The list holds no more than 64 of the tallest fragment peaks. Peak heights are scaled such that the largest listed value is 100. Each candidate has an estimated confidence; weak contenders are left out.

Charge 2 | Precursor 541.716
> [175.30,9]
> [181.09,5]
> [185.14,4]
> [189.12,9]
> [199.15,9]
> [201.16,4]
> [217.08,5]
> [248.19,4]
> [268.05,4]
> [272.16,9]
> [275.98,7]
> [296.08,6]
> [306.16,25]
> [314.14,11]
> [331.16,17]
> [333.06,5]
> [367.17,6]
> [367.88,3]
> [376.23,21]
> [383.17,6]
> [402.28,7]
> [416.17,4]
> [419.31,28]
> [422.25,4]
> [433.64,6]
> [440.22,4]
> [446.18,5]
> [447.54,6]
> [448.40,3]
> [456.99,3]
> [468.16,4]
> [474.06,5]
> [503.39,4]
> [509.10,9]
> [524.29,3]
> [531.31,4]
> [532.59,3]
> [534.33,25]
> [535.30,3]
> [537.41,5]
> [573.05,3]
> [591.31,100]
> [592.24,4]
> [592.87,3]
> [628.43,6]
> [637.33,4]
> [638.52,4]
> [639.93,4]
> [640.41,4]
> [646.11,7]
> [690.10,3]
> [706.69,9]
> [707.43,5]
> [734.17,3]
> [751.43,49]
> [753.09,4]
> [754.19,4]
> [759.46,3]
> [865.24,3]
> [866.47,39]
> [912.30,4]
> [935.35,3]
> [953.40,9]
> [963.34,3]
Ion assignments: y(1) +R (175.30), y(2) +M (306.16), y(3) +I (419.31), y(4) +D (534.33), y(5) +G (591.31), y(6) +C(+57.02) (751.43), y(6)^2 (376.23), y(7) +D (866.47), y(8) +S (953.40), b(2) +ES (217.08), y(3)-NH3 (402.28), y(8)-H2O (935.35), b(2)-H2O (199.15), b(3)-H2O (314.14), a(2) (189.12), y(4)+i (535.30), y(5)+i (592.24)
Rank 1: ESDC(+57.02)GDIMR 0.99
Elemental formula: C40H67N13O18S2; Calculated mass: 1081.4168 Da; Share of listed intensity explained: 61%; Taxon: Mus musculus; Stretches of unproven order: none

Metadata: Organism(s): Mus musculus. Sample details: material: oncogene-expressing (E1A, HRas G12V) mouse embryonic fibroblasts; genotype: Rnf144b knockdown (shRNA); medium: DMEM with 10% FBS. Digestion of the proteins employed trypsin. The measurements used Orbitrap Eclipse as the mass spectrometer and HCD for fragmentation. MS2 resolution: low (0.5 m/z tolerance).